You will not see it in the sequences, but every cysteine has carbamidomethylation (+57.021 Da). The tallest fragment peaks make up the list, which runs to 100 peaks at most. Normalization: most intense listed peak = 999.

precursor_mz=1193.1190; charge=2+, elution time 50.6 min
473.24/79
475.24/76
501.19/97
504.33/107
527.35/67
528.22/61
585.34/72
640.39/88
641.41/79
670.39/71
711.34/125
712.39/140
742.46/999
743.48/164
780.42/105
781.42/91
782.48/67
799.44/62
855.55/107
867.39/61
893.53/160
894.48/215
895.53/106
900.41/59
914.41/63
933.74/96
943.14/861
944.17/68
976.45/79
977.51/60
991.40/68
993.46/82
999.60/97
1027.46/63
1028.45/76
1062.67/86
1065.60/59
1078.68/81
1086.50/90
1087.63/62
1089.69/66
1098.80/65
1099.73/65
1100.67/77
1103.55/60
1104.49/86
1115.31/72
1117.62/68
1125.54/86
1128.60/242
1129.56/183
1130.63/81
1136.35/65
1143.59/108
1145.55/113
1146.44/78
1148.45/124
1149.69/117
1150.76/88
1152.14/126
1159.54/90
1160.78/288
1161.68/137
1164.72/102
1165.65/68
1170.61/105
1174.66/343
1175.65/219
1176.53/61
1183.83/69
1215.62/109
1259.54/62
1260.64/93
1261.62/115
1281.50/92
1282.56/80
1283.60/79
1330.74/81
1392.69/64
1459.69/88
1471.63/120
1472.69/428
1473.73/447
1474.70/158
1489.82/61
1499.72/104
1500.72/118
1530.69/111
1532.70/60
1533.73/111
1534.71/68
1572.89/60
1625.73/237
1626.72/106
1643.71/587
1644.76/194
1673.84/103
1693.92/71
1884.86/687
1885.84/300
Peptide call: GVCALPGGTLEDSCLLPGLAISGK
Conf.: 90%
Modified residues: only the fixed ones
Calculated monoisotopic mass: 2384.2080 Da
Precursor error: +6.5 ppm
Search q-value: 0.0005
Observed mass: 2384.223 Da
Peptide ends: one end was not made by the enzyme
Marked peaks: a5 473.24, y5 475.24, b5 501.19, b8 712.39, y8 742.46, y8 isotope 743.48, y9 855.55, y18^2 894.48, y19^2 943.14, y20^2 999.60, a11 1027.46, y11 1128.60, y11 isotope 1129.56, y23^2 1164.72, b12 1170.61, y12 1215.62, y13 1330.74, y14 1459.69, b15 1530.69, y15 1572.89, b16-H2O 1625.73, b16-H2O isotope 1626.72, b16 1643.71, b16 isotope 1644.76, y16 1673.84, y19 1884.86, y19 isotope 1885.84

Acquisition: Conditions of this sample: run type: standard; material: synthetic tryptic peptide pool. Measured on Orbitrap Fusion ETD (CID). MS2 resolution: low (0.5 m/z tolerance). The peptides are synthetic standards.